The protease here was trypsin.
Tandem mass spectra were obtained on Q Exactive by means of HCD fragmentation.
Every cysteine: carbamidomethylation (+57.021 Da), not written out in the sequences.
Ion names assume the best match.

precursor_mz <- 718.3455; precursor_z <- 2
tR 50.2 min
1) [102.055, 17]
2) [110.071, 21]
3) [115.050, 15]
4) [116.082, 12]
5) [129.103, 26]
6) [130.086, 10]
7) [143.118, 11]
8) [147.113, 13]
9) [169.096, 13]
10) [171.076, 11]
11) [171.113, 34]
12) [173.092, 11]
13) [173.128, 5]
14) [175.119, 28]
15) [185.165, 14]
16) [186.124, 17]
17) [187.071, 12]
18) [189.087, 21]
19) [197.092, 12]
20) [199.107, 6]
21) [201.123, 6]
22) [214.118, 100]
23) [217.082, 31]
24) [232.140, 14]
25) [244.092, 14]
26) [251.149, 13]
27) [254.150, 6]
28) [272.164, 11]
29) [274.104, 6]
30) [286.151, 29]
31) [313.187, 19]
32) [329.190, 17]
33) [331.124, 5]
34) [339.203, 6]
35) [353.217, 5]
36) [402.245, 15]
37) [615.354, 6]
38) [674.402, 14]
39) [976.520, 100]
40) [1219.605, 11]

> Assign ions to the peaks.
y1 175.12
y2 232.14
y4 402.25
y6 615.35
y9 976.52
y12 1219.61
b2 217.08
b3 274.10
b4 331.12
a2 189.09
int. Q[Deamidated]GG 244.09
imm(E) 102.06

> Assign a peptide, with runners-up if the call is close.
SQ[Deamidated]GGEPTYNVAVGR
Assignment confidence: very strong, 98%
Close rivals: none found